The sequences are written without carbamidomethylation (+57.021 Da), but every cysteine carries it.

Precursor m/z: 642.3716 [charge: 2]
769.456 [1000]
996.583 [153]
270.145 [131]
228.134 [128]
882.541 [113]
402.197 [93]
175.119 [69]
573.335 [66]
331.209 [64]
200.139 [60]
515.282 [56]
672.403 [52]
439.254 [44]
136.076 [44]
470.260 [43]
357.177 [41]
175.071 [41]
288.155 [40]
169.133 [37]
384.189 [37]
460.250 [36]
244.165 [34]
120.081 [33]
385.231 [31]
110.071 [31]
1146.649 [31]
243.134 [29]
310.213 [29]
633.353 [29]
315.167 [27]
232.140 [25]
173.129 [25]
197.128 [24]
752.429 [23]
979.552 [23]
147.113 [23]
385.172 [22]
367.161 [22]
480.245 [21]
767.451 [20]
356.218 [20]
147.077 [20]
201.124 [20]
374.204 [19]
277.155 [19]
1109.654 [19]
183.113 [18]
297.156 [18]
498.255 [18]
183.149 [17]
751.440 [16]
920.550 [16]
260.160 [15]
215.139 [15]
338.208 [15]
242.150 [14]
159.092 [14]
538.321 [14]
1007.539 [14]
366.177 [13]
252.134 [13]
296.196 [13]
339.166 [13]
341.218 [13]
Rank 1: SSLNLPVLEVGR, 99%
Modifications: none
Formula: C56H98N16O18
Calculated monoisotopic mass: 1282.7245 Da
Precursor error: +3.2 ppm
Protein: B-cell lymphoma/leukemia 10 (BCL10, O95999)
Organism: Homo sapiens
Ions assigned: {"y7": 769.456, "y9": 996.583, "b3-H2O": 270.145, "internal-LN": 228.134, "y8": 882.541, "b4": 402.197, "y1": 175.119, "y5": 573.335, "y3": 331.209, "internal-LN-CO": 200.139, "b5": 515.282, "y6": 672.403, "internal-PVLE": 439.254, "b2": 175.071, "b3": 288.155, "internal-PV-CO": 169.133, "b4-H2O": 384.189, "y4": 460.250, "y7++": 385.231, "internal-LE": 243.134, "internal-LPV": 310.213, "internal-SLN": 315.167, "y2": 232.140, "internal-SL-CO": 173.129, "internal-PV": 197.128, "y7-NH3": 752.429, "y9-NH3": 979.552, "b4-NH3": 385.172, "a2": 147.077, "internal-SL": 201.124, "a4": 374.204, "internal-SL-H2O": 183.113, "internal-SLN-H2O": 297.156, "b5-NH3": 498.255, "y7-H2O": 751.440, "a3": 260.160, "internal-LE-CO": 215.139, "internal-PVLEV": 538.321, "internal-LNL": 341.218}

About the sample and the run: Sample: Homo sapiens. Sample conditions: clinical group: histologically normal; time: adult; material: B cells; extract: basic reversed-phase peptide fractionation; method: basic reversed-phase fractionation, LTQ Orbitrap Elite; fraction: 20. Ions fragmented via HCD.